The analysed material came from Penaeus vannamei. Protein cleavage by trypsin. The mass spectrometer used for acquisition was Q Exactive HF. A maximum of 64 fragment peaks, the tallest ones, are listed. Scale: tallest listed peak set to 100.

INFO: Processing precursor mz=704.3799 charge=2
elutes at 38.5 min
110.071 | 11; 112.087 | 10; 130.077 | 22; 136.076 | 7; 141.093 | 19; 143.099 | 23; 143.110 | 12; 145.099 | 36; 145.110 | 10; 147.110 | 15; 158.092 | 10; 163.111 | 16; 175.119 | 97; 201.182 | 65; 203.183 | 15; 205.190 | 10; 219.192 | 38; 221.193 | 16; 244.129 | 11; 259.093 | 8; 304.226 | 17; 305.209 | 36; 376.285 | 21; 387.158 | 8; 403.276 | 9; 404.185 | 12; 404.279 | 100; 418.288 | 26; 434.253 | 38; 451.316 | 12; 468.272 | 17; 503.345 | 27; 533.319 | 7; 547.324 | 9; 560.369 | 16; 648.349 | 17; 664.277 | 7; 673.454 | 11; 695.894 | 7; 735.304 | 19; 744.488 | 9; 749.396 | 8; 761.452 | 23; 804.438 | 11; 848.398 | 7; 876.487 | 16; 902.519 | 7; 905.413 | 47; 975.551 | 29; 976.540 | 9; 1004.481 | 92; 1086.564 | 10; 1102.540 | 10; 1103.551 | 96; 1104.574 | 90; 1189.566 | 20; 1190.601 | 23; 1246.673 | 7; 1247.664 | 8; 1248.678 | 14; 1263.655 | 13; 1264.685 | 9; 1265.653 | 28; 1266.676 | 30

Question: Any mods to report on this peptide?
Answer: Affirmative: an iTRAQ 8-plex tag on the N-terminus.

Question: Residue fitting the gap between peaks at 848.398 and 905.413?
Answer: Gap: 57.015 | Match: glycine (G) | Residue mass: 57.021

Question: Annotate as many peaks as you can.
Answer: 175.119 y1 +R | 404.185 y3 +ND | 664.277 y5 +ME | 735.304 y6 +A | 848.398 y7 +I | 905.413 y8 +G | 1004.481 y9 +V | 404.279 b1 +[iTRAQ8plex]-V | 503.345 b2 +V | 560.369 b3 +G | 673.454 b4 +I | 744.488 b5 +A | 158.092 y1-NH3 | 387.158 y3-NH3 | 376.285 a1 | 112.087 immonium R-NH3 | 305.209 tag ion

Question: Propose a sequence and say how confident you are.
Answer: [iTRAQ8plex]-VVGIAMENDR (very high, 99%)